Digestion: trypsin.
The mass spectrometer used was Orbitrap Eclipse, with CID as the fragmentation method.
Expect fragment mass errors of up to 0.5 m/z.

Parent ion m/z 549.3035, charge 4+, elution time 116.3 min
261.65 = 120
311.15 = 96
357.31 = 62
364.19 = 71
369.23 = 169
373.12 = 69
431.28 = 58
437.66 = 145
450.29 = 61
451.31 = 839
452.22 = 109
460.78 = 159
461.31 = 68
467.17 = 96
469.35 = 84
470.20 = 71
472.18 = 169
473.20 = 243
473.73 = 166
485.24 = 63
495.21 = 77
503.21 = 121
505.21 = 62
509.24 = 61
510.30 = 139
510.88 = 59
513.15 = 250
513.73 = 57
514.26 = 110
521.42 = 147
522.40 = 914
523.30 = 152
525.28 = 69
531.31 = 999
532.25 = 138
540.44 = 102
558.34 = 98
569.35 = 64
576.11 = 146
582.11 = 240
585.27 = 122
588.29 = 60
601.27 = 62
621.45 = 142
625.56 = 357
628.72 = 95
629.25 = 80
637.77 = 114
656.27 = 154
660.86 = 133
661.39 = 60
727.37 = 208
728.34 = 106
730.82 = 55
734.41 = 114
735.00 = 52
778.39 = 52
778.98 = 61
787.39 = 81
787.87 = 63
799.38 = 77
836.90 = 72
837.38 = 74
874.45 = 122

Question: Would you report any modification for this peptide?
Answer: Yes, specifically a TMTpro tag on K19.

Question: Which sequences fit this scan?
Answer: DADAVLAAFAETVGEIVAK(tmtpro)
Certainty: 99%

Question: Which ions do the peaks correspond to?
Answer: 261.65 y(2)++; 373.12 b(4); 437.66 b(9)++; 451.31 y(1); 452.22 y(1) M+1; 460.78 y(6)++; 472.18 b(5); 473.20 b(10)++; 510.30 y(7)++; 522.40 y(2); 523.30 y(2) M+1; 585.27 b(6); 588.29 b(12)++; 621.45 y(3); 625.56 y(9)++; 637.77 b(13)++; 656.27 b(7); 660.86 y(10)++; 727.37 b(8); 728.34 b(8) M+1; 730.82 b(15)++; 734.41 y(4) or y(11)++; 778.39 b(16)-H2O++; 787.39 b(16)++; 836.90 b(17)++; 874.45 b(9)

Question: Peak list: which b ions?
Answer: b4, b5, b6, b7, b8, b9, b10, b12, b13, b15, b16 and b17.

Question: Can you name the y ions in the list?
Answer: y1, y2, y3, y6, y7, y9 and y10.

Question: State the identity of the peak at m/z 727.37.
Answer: Peak m/z 727.37 -> b(8): the first 8 residues (DADAVLAA), charge 1+.

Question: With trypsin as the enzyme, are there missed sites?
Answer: It has none.